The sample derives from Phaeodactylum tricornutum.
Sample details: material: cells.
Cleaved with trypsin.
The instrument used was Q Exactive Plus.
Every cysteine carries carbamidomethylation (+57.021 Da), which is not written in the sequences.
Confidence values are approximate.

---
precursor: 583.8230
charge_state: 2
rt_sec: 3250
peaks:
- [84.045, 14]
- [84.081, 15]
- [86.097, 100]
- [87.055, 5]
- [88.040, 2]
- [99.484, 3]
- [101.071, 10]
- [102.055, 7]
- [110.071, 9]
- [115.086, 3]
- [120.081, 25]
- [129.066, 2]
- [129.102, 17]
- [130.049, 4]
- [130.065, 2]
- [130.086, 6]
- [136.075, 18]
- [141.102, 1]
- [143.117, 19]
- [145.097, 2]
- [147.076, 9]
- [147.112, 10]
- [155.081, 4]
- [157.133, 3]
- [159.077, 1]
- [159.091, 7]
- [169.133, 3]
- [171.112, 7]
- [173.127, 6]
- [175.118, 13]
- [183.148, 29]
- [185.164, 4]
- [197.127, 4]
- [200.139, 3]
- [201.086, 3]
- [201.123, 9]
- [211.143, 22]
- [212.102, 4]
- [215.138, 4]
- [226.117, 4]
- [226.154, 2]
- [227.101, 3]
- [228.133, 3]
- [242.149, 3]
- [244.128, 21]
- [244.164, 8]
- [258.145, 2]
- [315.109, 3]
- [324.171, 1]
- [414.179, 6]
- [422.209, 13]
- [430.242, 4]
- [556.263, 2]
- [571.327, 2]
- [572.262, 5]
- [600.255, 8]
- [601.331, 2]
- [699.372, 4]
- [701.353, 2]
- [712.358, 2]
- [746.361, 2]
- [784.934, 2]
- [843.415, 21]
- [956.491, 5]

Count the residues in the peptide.
The peptide has 10 residues.

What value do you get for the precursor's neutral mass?
1165.631 Da, obtained as 2 × (m/z − 1.00728).

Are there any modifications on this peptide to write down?
No, there is none to report.

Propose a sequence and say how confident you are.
{"IPLPGCVWPK": "almost certain, 99%"}

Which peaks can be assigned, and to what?
- imm(L/I), 86.097
- a2, 183.148
- b2, 211.143
- y7, 843.415
- y1-H2O, 129.102
- imm(K-NH3), 84.081
- y7^2+, 422.209
- y1, 147.112
- internal PGCVW, 600.255
- y2, 244.164
- imm(W), 159.091
- y1-NH3, 130.086
- internal PGCV, 414.179
- y8, 956.491
- internal PG, 155.081
- y3, 430.242
- internal PGC, 315.109
- y2-H2O, 226.154
- y6, 746.361

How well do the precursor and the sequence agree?
Since the calculated m/z is 583.8232, the error works out to -0.3 ppm.

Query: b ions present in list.
b2.

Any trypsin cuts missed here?
No.

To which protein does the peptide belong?
PLD phosphodiesterase domain-containing protein (PHATRDRAFT_46400, B7G133), residues 348 to 357.